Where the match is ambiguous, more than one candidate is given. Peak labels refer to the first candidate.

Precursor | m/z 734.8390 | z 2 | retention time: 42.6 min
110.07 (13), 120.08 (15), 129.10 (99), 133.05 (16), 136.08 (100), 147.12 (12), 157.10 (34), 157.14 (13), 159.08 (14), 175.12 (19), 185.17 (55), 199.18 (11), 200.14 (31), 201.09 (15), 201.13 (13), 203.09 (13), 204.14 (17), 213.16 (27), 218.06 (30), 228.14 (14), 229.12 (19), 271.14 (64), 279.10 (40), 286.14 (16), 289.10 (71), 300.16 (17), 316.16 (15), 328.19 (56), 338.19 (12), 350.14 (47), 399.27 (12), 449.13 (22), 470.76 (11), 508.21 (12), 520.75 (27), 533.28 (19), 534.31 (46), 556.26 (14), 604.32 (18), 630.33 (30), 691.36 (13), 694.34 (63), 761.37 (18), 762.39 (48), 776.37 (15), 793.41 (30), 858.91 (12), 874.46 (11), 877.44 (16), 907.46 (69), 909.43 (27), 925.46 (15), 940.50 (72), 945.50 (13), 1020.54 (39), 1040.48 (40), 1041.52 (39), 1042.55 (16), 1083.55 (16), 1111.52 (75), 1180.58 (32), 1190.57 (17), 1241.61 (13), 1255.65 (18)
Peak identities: a1+ at 133.05, immonium Y at 136.08, y1+ at 175.12, b2+ at 218.06, b3+ at 289.10, y2+ at 338.19, b4+ at 449.13, y4+ at 534.31, y5+ at 694.34, y6+ at 793.41, y7+ at 907.46, y8+ at 1020.54, y9+ at 1180.58
Peptide matches:
#1 C(+57.02)GAC(+57.02)LNVC(+57.02)PVYR [very high, 99%]
Mods: carbamidomethylation on C1, carbamidomethylation on C4 and carbamidomethylation on C8
Monoisotopic mass: 1467.6421 Da
Precursor mass error: +14.5 ppm
Bonds covered: 9 of 11
Protein: Component of an iron-sulfur oxidase (lutB, A0A1D2KNF7)
Location: 316-327
Precursor neutral mass: 1467.663 Da
Residues whose order the peaks leave open: C1-G2, P9-V10

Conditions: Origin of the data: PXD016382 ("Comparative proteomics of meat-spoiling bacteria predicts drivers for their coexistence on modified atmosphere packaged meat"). Conditions of this sample: material: bacterial cells; medium: meat simulation medium; time: exponential growth phase. Digest: trypsin. Spectra were acquired by HCD fragmentation; the instrument was Q Exactive HF-X.